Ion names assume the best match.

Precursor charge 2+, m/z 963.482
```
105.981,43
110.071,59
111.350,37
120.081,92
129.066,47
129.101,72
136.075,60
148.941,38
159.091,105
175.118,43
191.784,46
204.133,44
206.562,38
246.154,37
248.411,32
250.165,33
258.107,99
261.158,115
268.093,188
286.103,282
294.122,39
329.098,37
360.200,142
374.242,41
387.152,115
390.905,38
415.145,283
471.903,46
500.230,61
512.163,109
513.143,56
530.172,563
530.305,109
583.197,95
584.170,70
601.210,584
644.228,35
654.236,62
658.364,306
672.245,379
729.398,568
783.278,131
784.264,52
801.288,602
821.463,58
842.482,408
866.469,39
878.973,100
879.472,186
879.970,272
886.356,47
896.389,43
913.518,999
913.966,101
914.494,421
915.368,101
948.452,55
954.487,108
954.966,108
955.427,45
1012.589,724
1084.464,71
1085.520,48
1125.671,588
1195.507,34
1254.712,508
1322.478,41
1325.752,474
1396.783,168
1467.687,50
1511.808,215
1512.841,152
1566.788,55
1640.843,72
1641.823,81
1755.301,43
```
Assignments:
913.518 y9
1012.589 y10
801.288 b7
1125.671 y11
601.210 b5
729.398 y7
530.172 b4
1254.712 y12
1325.752 y13
842.482 y8
672.245 b6
658.364 y6
415.145 b3
286.103 b2
1511.808 y15
268.093 b2-H2O
1396.783 y14
360.200 y3
783.278 b7-H2O
387.152 a3
512.163 b4-H2O
530.305 y5
954.966 prec-NH3 2+
258.107 a2
583.197 b5-H2O
1640.843 y16
654.236 b6-H2O
513.143 b4-NH3
784.264 b7-NH3
1467.687 b14
129.066 a1
175.118 y1
246.154 y2
Leading candidate: (ac)-NEEDAAELVALAQAVNAR
Chance of being right: 99%
Modifications: acetylation on the N-terminus | Explained intensity: 74% | Bond coverage: 16 of 17 | Precursor neutral mass: 1924.949 Da

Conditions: The sample analysed here came from Homo sapiens. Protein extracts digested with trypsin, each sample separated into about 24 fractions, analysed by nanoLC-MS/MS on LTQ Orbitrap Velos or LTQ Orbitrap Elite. Proteolytic enzyme: trypsin. These are HCD spectra.